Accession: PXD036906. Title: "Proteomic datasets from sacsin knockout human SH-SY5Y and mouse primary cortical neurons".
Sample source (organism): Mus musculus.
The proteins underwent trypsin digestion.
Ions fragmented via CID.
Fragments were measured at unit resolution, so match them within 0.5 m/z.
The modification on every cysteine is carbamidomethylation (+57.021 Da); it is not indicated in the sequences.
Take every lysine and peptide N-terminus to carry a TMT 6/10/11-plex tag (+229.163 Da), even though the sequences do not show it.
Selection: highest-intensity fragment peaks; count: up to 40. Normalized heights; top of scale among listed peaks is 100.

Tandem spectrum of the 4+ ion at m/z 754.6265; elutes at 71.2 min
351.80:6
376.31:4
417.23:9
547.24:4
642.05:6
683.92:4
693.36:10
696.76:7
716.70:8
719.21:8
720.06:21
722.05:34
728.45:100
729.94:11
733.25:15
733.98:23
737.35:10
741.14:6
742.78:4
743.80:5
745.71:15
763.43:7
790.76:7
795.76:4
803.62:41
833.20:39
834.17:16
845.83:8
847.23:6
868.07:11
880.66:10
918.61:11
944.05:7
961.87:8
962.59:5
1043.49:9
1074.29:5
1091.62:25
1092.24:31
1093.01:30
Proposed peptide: FQTNLPYSTEYGPVHHFYTEISR (0.99)
Monoisotopic mass: 3014.4766 Da | Error: +0.1 ppm | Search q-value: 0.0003 | From protein: Protein dispatched homolog 2 (Disp2, Q8CIP5) | Position in protein: 862-884 | Organism: Mus musculus
Peak assignments: 728.45 = y18 3+, 803.62 = y13 2+, 833.20 = b5, 722.05 = y12 2+, 1092.24 = y18 2+, 834.17 = b5 isotope, 918.61 = y15 2+, 868.07 = y14 2+, 880.66 = y22 3+, 693.36 = y11 2+, 417.23 = b5 2+, 1043.49 = y17 2+, 961.87 = y16 2+